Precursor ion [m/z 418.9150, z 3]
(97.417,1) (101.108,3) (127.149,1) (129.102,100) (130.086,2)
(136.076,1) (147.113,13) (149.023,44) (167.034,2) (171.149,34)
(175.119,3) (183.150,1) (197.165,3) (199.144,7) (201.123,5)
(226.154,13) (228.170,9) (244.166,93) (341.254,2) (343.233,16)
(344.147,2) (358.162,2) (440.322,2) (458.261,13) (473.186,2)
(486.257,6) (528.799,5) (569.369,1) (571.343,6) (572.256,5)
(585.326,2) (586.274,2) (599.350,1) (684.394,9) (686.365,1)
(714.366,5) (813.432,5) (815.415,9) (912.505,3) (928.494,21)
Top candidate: VVKIEDIDVPK, probability 99%
Error: +0.1 ppm
Explained intensity: 82%
Protein match: Putative NAD-dependent alcohol dehydrogenase (adh4, A0A060HUC6)
Fragment ions: 147.113 [y1], 244.166 [y2], 343.233 [y3], 458.261 [y4], 571.343 [y5], 686.365 [y6], 815.415 [y7], 928.494 [y8], 528.799 [y9(2+)], 199.144 [b2], 440.322 [b4], 569.369 [b5], 684.394 [b6], 912.505 [b8], 129.102 [y1-H2O], 130.086 [y1-NH3], 226.154 [y2-H2O], 171.149 [a2], 228.170 [int. VK], 341.254 [int. VKI], 344.147 [int. DID], 358.162 [int. IED], 473.186 [int. EDID], 486.257 [int. KIED], 101.108 [K immonium]

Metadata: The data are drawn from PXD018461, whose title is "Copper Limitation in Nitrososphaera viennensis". The biological material was derived from Nitrososphaera viennensis EN76. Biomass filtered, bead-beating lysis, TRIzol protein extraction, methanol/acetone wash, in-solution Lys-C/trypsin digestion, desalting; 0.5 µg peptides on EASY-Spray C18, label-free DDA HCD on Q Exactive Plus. Sample details: strain: EN76; material: cells; treatment: copper limitation (TETA chelator); time: 13 days; extract: TRIzol protein extract. Digest: trypsin. Tandem mass spectra were obtained on Q Exactive Plus. These are deconvoluted peaks, so an ion of higher charge, the precursor included, can appear at its 1+ m/z.